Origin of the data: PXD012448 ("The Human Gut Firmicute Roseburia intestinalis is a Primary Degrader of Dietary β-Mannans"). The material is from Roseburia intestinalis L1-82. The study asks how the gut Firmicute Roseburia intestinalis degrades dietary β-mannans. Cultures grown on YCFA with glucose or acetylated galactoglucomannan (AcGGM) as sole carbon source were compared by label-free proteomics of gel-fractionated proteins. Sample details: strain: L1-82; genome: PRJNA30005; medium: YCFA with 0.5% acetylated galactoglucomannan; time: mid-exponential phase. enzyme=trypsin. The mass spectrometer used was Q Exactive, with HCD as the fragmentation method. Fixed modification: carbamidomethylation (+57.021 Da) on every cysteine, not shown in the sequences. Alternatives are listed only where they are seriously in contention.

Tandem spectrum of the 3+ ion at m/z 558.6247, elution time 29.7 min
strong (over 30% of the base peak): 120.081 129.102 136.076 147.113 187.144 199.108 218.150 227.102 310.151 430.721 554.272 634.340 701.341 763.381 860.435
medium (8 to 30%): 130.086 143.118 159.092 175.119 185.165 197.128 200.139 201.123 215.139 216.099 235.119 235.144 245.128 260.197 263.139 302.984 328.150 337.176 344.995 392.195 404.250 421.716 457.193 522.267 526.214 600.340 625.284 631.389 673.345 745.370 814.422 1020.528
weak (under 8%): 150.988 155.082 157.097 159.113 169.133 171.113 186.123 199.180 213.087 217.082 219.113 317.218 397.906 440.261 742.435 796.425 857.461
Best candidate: TAHPFFLPETESVAK
Reliability: 99%
Other possibilities: -
Mods: none | Molecular formula: C78H116N18O23 | Precursor mass error: +3.7 ppm | Cleavages seen: 10 of 14 | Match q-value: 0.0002 | Protein match: Acetyltransferase, GNAT family (RIL182_03059, C7GD63) | Location: 104-118 | Precursor neutral mass: 1672.852 Da
Fragment ions: y1 at 147.11, y2 at 218.15, y3 at 317.22, y3++ at 159.11, y4 at 404.25, y6 at 634.34, y7 at 763.38, y8 at 860.44, y8++ at 430.72, b3 at 310.15, b5 at 554.27, b6 at 701.34, b7 at 814.42, y1-H2O at 129.10, y1-NH3 at 130.09, y2-H2O at 200.14, y2-NH3 at 201.12, y7-H2O at 745.37, y8-H2O++ at 421.72, b2-H2O at 155.08, a6 at 673.35, internal-VA-CO at 143.12, internal-VA at 171.11, internal-PE-CO at 199.11, internal-ES at 217.08, internal-PE at 227.10, internal-HP at 235.12, internal-PF at 245.13, internal-PET at 328.15, internal-PFF at 392.20, internal-PETE at 457.19, immonium F at 120.08